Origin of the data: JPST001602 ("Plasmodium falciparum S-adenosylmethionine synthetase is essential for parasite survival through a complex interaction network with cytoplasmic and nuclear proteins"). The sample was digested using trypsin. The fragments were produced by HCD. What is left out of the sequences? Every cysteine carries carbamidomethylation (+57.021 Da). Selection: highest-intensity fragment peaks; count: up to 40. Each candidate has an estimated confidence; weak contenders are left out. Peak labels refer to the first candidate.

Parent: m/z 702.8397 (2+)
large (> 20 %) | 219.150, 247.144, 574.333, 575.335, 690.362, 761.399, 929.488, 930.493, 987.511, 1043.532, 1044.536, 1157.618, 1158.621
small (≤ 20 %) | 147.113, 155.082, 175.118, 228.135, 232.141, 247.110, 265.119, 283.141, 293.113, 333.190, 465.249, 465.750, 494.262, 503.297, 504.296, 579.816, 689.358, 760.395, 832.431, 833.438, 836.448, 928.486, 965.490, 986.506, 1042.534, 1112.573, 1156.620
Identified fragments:
ion	m/z
y1	147.113
a2	265.119
b2	293.113
y7	836.448
y8	965.490
y9	1112.573
Assignment: EYFEENSFIVK
Certainty: fairly confident, 90%
Mods: none | Calculated monoisotopic mass: 1403.6609 Da | Precursor mass error: +2.8 ppm | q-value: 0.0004 | Measured neutral mass: 1403.665 Da | Stretches of unproven order: E1-Y2, E5-V10
Likely also present: FVLGGPAADAGLTGR (2+, m/z 701.38): y1 175.118, y2 232.141, b2 247.144, y3 333.190, y6 574.333, y7 689.358, y8 760.395, y10 928.486